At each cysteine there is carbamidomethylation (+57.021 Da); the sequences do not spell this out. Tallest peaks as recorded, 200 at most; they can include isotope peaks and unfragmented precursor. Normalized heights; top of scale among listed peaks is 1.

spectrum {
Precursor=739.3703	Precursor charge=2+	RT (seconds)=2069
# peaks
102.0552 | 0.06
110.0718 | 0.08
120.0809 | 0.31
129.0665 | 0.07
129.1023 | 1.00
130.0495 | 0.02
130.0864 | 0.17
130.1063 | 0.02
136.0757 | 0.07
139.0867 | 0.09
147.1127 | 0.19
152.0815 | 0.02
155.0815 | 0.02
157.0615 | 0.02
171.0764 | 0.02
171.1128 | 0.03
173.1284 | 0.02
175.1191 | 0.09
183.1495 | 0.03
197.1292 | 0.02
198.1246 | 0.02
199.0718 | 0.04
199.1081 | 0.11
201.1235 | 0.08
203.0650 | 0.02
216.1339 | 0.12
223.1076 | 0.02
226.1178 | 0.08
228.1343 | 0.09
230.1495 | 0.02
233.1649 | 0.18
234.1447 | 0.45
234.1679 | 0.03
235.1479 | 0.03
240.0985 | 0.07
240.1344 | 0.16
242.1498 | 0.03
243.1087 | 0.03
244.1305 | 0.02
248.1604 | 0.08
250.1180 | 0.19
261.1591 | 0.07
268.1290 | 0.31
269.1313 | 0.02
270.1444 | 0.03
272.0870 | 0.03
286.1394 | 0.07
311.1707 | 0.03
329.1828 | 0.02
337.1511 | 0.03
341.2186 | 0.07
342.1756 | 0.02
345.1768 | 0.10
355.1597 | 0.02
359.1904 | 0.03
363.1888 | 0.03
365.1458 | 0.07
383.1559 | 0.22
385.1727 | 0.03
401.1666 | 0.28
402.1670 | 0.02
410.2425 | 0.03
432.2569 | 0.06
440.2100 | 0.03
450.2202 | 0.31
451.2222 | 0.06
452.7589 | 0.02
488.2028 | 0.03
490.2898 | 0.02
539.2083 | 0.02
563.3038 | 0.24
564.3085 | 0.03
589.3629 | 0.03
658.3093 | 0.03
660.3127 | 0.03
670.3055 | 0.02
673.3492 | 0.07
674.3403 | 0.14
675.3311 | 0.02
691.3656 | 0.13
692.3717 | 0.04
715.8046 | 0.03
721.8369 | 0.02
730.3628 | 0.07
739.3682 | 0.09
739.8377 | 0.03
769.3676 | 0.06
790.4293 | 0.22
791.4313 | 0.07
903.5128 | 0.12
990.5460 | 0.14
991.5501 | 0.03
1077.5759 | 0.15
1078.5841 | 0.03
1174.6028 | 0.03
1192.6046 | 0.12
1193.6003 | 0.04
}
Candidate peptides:
* (+27.99)-EKDSSLVQLSESK (prob. 0.55)
* EK(+27.99)DSSLVQLSESK (prob. 0.35)
Same sequence; the site is what is uncertain.
Source protein: Calcium-binding and coiled-coil domain-containing protein 1 (CALCOCO1, Q9P1Z2); Residues: 457-469
Peaks accounted for for the leading candidate:
129.1023 y1-18
234.1447 y2
450.2202 y4
268.1290 b2-18
401.1666 b3
563.3038 y5
383.1559 b3-18
790.4293 y7
147.1127 y1
130.0864 y1-17
1077.5759 y10
990.5460 y9
674.3403 y6-17
691.3656 y6
216.1339 y2-18
1192.6046 y11
903.5128 y8
345.1768 y3-18
228.1343 int(VQ)
739.3682 precursor^2
201.1235 int(SL)
286.1394 b2
673.3492 y6-18
730.3628 precursor-18^2
341.2186 int(LVQ)
791.4313 y7 isotope
769.3676 b7-18
451.2222 y4 isotope
102.0552 immonium E
692.3717 y6 isotope
1193.6003 y11 isotope
242.1498 int(QL)
991.5501 y9 isotope
488.2028 b4
363.1888 y3
1078.5841 y10 isotope
235.1479 y2 isotope
311.1707 int(QLS-18)
564.3085 y5 isotope
1174.6028 y11-18
130.0495 a1
670.3055 b6-18
244.1305 int(KD)
329.1828 int(QLS)
203.0650 int(DS)
269.1313 b2-18 isotope
402.1670 b3 isotope
173.1284 int(SL-28)
130.1063 y1-18 isotope

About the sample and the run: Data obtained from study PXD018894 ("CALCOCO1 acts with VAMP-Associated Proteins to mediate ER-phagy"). Source organism: Homo sapiens. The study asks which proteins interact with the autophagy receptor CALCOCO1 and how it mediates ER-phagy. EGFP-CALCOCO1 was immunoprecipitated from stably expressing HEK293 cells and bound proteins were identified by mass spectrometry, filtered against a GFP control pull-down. Recorded for this sample: strain: Flp-In T-REx HEK293; material: cell lysate; genotype: stable expression of EGFP-CALCOCO1; treatment: bait: EGFP-CALCOCO1; extract: GFP immunoprecipitate. The enzyme used for digestion was trypsin. The spectra come from Q Exactive, and fragmentation was by HCD.